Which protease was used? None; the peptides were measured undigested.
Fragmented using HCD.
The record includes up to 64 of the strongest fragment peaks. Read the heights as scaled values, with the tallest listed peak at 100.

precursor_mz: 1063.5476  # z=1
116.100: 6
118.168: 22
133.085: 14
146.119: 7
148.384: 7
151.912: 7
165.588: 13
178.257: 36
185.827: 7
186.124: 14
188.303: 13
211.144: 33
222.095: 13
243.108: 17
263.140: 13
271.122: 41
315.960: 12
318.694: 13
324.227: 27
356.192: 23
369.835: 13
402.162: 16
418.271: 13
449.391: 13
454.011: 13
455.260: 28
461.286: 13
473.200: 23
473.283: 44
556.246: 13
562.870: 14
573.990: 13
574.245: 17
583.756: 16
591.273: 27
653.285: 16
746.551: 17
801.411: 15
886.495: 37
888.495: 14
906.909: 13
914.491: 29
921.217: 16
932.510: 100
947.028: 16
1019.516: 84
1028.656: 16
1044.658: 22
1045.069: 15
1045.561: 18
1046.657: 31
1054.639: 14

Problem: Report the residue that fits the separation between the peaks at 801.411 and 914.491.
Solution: Observed 113.080, residue mass 113.084, matched to leucine or isoleucine (L/I).

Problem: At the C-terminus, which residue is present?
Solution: The residue is methionine (M).

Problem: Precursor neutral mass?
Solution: The calculation (m/z − 1.00728) × 1 returns 1062.540 Da.

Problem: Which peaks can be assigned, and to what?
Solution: y2 = 263.140 | y4 = 473.283 | y8 = 932.510 | b5 = 591.273 | b7 = 801.411 | b8 = 914.491 | b4-NH3 = 473.200 | b5-NH3 = 574.245 | a8 = 886.495 | PLL internal = 324.227

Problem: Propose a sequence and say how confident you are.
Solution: MRMATPLLM
How sure: fairly high, 95%